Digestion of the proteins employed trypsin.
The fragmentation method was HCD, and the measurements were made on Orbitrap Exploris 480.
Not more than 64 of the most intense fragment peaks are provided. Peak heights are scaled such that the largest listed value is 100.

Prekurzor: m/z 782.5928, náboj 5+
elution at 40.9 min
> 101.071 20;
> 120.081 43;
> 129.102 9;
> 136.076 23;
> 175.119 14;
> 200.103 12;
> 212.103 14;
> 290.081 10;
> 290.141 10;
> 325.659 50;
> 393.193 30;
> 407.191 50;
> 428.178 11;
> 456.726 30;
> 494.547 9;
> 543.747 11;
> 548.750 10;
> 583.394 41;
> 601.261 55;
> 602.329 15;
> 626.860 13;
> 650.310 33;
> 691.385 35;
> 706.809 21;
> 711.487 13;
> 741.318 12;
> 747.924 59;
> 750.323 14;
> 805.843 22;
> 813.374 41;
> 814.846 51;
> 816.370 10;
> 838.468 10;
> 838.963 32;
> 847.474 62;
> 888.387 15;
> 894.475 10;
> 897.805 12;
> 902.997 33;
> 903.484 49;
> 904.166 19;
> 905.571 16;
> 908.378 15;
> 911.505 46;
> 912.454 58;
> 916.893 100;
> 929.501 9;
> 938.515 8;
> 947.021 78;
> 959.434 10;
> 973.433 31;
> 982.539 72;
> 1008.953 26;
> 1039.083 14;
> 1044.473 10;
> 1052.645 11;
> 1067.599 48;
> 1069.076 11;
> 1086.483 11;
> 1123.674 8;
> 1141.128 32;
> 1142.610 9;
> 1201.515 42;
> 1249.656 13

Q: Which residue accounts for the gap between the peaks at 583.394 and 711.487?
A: Taking the difference yields 128.093, in agreement with lysine (K), residue mass 128.095.

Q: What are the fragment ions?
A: 175.119 y1 +R, 583.394 y5, 711.487 y6 +K, 905.571 y8 +GH, 1052.645 y9 +F, 1123.674 y10 +A, 626.860 y11++ +E, 691.385 y12++ +E, 747.924 y13++ +L, 847.474 y15++ +QA, 911.505 y16++ +Q, 947.021 y17++ +A, 982.539 y18++ +A, 1039.083 y19++ +L, 1067.599 y20++ +G, 1141.128 y21++ +F, 903.484 y25+++, 290.141 b6++, 650.310 b7 +A, 325.659 b7++, 813.374 b8 +Y, 407.191 b8++, 456.726 b9++ +V, 1086.483 b10 +C(pam), 543.747 b10++, 1201.515 b11 +D, 601.261 b11++, 706.809 b13++ +PN, 750.323 b14++ +S, 814.846 b15++ +E, 888.387 b16++ +F, 916.893 b17++ +G, 973.433 b18++ +L, 1008.953 b19++ +A, 1044.473 b20++ +A, 838.468 y15-H2O++, 838.963 y15-NH3++, 902.997 y16-NH3++, 938.515 y17-NH3++, 741.318 b14-H2O++, 805.843 b15-H2O++, 908.378 b17-NH3++, 200.103 int(AQ), 212.103 int(PN), 290.081 int(C(pam)D), 428.178 int(PNSE), 101.071 imm. Q, 120.081 imm. F, 136.076 imm. Y

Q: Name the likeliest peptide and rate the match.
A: RGHGGNAYVC(pam)DPNSEFGLAAQQALEEAFGHKPVLVR
How sure: 0.90

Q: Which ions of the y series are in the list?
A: y1, y5, y6, y8, y9, y10, y11, y12, y13, y15, y16, y17, y18, y19, y20, y21 and y25.

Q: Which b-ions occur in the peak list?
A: b6, b7, b8, b9, b10, b11, b13, b14, b15, b16, b17, b18, b19 and b20.